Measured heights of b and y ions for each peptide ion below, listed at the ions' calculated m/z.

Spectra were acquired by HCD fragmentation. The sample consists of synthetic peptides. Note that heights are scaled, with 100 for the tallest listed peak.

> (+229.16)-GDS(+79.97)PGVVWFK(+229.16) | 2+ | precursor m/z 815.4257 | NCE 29
(376.276, 37) y1
(402.219, 47) b2
(523.344, 21) y2
(569.217, 26) b3
(709.423, 35) y3
(723.291, 2) b5
(808.492, 28) y4
(822.360, 12) b6
(907.560, 5) y5
(921.428, 10) b7
(964.582, 4) y6
(1061.635, 100) y7
(1107.507, 3) b8
(1228.633, 7) y8
(1254.576, 3) b9

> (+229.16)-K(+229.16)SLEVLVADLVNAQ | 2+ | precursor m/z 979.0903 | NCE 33
(147.076, 8) y1
(218.114, 3) y2
(332.156, 5) y3
(431.225, 2) y4
(587.428, 2) b1
(614.407, 19) b7++
(649.926, 10) b8++
(707.440, 100) b9++
(763.982, 45) b10++
(813.516, 22) b11++
(870.537, 19) b12++
(906.056, 13) b13++
(916.587, 4) b4
(1015.655, 5) b5
(1128.739, 5) b6
(1227.808, 7) b7
(1298.845, 4) b8
(1413.872, 6) b9
(1526.956, 3) b10
(1626.024, 2) b11

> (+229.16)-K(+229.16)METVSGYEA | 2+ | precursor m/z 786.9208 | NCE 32
(219.098, 4) y2
(382.161, 2) y3
(524.317, 33) b5++
(526.214, 2) y5
(567.833, 40) b6++
(587.428, 7) b1
(596.344, 100) b7++
(677.876, 55) b8++
(718.469, 2) b2
(742.397, 64) b9++
(847.511, 7) b3
(948.559, 11) b4
(1047.627, 9) b5
(1134.659, 6) b6
(1191.681, 10) b7
(1354.744, 2) b8

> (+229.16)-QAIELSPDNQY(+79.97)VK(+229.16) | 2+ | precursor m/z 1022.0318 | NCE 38
(358.229, 81) b1
(376.276, 93) y1
(429.266, 100) b2
(475.344, 32) y2
(542.350, 63) b3
(671.393, 94) b4
(718.374, 10) y3
(784.477, 50) b5
(871.509, 44) b6
(960.475, 30) y5
(1083.588, 16) b8
(1172.555, 28) y7
(1259.587, 8) y8

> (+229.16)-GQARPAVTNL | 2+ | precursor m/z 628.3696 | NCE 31
(132.102, 3) y1
(246.145, 27) y2
(287.192, 11) b1
(347.193, 23) y3
(405.743, 11) b6++
(415.250, 16) b2
(446.261, 3) y4
(455.277, 28) b7++
(486.287, 11) b3
(505.801, 36) b8++
(562.822, 100) b9++
(614.351, 32) y6
(642.388, 30) b4
(770.452, 5) y7
(810.478, 5) b6
(841.489, 16) y8
(909.547, 22) b7
(969.548, 13) y9
(1010.594, 13) b8
(1124.637, 5) b9